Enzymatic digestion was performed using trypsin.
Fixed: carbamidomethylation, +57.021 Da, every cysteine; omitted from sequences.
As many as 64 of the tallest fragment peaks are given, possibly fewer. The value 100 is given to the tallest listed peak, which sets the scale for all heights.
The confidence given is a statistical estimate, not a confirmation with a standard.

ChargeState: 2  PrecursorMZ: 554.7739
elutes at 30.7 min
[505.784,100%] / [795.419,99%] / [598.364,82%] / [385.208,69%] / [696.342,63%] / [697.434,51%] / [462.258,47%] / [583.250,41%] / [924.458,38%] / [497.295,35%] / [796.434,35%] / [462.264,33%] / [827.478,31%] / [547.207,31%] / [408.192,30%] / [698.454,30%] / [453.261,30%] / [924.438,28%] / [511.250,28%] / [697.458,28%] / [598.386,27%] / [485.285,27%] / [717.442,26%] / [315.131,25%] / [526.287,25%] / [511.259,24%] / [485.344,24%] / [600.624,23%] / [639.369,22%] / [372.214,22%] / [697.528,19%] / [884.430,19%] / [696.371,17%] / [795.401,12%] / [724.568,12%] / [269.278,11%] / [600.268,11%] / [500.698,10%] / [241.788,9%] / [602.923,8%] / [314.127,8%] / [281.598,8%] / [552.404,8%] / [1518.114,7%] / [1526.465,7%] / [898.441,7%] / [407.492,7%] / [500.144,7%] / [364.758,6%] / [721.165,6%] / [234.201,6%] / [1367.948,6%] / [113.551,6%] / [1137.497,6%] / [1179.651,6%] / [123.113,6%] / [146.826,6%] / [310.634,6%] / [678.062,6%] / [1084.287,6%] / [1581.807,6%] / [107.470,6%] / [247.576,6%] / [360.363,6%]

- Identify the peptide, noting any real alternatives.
  SPEVLLGS(ph)AR 99%

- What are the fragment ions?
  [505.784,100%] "p-98^2+" / [795.419,99%] "y7" / [598.364,82%] "y6-98" / [385.208,69%] "unknown" / [696.342,63%] "y6" / [697.434,51%] "y7-98" / [462.258,47%] "unknown" / [583.250,41%] "y5" / [924.458,38%] "y8" / [497.295,35%] "unknown" / [796.434,35%] "unknown" / [462.264,33%] "y9-98^2+" / [827.478,31%] "unknown" / [547.207,31%] "unknown" / [408.192,30%] "unknown" / [698.454,30%] "unknown" / [453.261,30%] "unknown" / [924.438,28%] "unknown" / [511.250,28%] "unknown" / [697.458,28%] "unknown" / [598.386,27%] "unknown" / [485.285,27%] "y5-98" / [717.442,26%] "unknown" / [315.131,25%] "unknown" / [526.287,25%] "b5" / [511.259,24%] "y9^2+" / [485.344,24%] "unknown" / [600.624,23%] "unknown" / [639.369,22%] "b6" / [372.214,22%] "unknown" / [697.528,19%] "unknown" / [884.430,19%] "unknown" / [696.371,17%] "unknown" / [795.401,12%] "unknown" / [724.568,12%] "unknown" / [269.278,11%] "unknown" / [600.268,11%] "unknown" / [500.698,10%] "unknown" / [241.788,9%] "unknown" / [602.923,8%] "unknown" / [314.127,8%] "unknown" / [281.598,8%] "unknown" / [552.404,8%] "unknown" / [1518.114,7%] "unknown" / [1526.465,7%] "unknown" / [898.441,7%] "unknown" / [407.492,7%] "unknown" / [500.144,7%] "unknown" / [364.758,6%] "unknown" / [721.165,6%] "unknown" / [234.201,6%] "unknown" / [1367.948,6%] "unknown" / [113.551,6%] "unknown" / [1137.497,6%] "unknown" / [1179.651,6%] "unknown" / [123.113,6%] "unknown" / [146.826,6%] "unknown" / [310.634,6%] "unknown" / [678.062,6%] "unknown" / [1084.287,6%] "unknown" / [1581.807,6%] "unknown" / [107.470,6%] "unknown" / [247.576,6%] "unknown" / [360.363,6%] "unknown"

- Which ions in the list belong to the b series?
  b5 and b6.